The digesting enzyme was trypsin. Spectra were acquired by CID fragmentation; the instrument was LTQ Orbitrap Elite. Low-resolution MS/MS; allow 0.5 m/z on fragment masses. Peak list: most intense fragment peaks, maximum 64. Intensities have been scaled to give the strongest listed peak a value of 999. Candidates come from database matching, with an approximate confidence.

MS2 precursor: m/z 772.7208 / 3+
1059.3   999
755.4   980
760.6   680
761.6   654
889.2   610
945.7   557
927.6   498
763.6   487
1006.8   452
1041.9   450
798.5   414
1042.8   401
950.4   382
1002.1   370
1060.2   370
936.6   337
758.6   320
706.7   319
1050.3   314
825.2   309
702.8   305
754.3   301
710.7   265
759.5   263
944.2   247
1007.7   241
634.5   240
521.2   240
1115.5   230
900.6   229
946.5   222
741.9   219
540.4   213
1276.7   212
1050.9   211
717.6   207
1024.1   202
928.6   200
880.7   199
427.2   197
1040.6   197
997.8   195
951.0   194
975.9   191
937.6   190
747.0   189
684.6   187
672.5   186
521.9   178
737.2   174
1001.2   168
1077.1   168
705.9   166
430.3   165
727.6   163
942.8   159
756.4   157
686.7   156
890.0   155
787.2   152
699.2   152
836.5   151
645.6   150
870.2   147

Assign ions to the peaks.
684.6 is y6+; 798.5 is y7+; 927.6 is y8+; 1040.6 is y9+; 710.7 is y12++; 825.2 is y14++; 889.2 is y15++; 945.7 is y16++; 1002.1 is y17++; 1059.3 is y18++; 706.7 is y18+++; 427.2 is b4+; 540.4 is b5+; 1276.7 is b11+; 950.4 is b16++; 1006.8 is b17++; 1041.9 is b18++; 686.7 is b12-H2O++; 997.8 is b17-H2O++; 928.6 is y8+ isotope

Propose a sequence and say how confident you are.
AQNLIKDNYSELENHEIASK
Match confidence: very strong, 99%